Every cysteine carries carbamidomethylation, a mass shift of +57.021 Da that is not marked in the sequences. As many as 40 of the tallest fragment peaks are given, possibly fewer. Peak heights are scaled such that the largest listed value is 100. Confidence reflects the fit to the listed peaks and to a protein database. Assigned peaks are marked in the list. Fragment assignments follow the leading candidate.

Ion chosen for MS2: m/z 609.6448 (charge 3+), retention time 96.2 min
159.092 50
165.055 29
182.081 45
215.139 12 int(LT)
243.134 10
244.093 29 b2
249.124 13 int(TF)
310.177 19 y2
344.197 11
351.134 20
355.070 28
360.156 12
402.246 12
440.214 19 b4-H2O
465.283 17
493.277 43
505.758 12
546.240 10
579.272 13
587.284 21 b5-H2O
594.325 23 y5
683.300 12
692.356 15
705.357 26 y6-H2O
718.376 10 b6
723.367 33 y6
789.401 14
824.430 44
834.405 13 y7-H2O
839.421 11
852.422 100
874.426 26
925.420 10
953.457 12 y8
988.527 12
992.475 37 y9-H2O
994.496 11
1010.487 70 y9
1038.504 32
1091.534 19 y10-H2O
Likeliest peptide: DQLTFLVGTEEGNIYK
Probability: 99%
Mods: none; Chemical formula: C82H127N19O28; Theoretical neutral mass: 1825.9098 Da; Explained intensity: 37%; Bond coverage: 7 of 15; From protein: Uncharacterized protein (g.24733, A0A1B6GIP3); Protein positions: 521-536; Residues whose order the peaks leave open: D1-Q2, L3-L6, T9-E10, G12-I14, Y15-K16
Likely interfering peptide: HAPCILFIDEIDAVGR [z=3] - y4 402.25, b5 579.27, b6 692.36, b7 839.42, y8 874.43

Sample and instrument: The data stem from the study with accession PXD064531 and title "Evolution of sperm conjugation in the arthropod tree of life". Experimental condition: organism: Cuerna striata; material: spermatostyles (pooled from several males); extract: SDS-PAGE gel slice, in-gel tryptic digest; fraction: gel slice 2. The peptides come from proteins digested with trypsin. Instrument: Orbitrap Fusion Lumos.